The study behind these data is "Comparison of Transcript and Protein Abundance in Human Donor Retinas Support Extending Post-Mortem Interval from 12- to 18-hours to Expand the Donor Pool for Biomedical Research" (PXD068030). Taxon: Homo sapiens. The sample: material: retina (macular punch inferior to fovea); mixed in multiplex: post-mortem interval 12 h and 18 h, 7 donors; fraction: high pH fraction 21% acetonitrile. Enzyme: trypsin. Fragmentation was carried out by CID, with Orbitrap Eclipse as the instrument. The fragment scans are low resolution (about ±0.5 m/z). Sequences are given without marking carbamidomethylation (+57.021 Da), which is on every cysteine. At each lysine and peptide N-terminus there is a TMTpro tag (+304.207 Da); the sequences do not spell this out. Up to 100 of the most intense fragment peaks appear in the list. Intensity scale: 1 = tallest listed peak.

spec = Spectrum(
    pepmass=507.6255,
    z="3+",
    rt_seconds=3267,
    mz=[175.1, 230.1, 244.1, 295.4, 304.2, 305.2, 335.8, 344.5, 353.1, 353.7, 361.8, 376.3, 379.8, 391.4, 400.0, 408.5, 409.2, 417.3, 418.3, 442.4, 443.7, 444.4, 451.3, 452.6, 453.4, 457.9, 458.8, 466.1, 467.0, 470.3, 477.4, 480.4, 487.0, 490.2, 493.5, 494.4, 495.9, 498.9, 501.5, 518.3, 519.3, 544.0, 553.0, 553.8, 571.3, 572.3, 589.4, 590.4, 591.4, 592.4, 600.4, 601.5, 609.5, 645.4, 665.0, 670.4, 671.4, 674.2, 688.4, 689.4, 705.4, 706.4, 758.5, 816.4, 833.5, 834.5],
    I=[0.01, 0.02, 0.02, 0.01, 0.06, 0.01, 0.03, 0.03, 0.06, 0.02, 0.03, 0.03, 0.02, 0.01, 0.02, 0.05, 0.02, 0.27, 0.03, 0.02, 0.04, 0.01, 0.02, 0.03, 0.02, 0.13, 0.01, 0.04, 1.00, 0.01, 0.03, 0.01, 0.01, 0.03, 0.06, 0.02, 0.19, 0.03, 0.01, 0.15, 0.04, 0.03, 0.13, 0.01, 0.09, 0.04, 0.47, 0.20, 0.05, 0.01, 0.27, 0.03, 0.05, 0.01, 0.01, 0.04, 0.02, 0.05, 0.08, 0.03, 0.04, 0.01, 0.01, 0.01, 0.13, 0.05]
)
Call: ATLDQVATLER
Assignment confidence: almost certain, 99%
Formula: C59[13C]7H114N16[15N]2O22
Mass error: +1.1 ppm
Bonds covered: 8 of 10
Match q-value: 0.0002
Protein: Rootletin (CROCC, Q5TZA2)
Residues whose order the peaks leave open: L3-D4, E10-R11
Matched peaks: 304.2 [y2]; 518.3 [y4]; 589.4 [y5]; 688.4 [y6]; 376.3 [b1]; 477.4 [b2]; 705.4 [b4]; 833.5 [b5]; 467.0 [b6^2]; 553.0 [b8^2]; 609.5 [b9^2]; 571.3 [y5-18]; 670.4 [y6-18]; 600.4 [b9-18^2]; 417.3 [y3 or b5^2]; 457.9 [b6-18^2 or y8-17^2]; 519.3 [y4 isotope]; 671.4 [y6-18 isotope]; 689.4 [y6 isotope]; 706.4 [b4 isotope]; 834.5 [b5 isotope]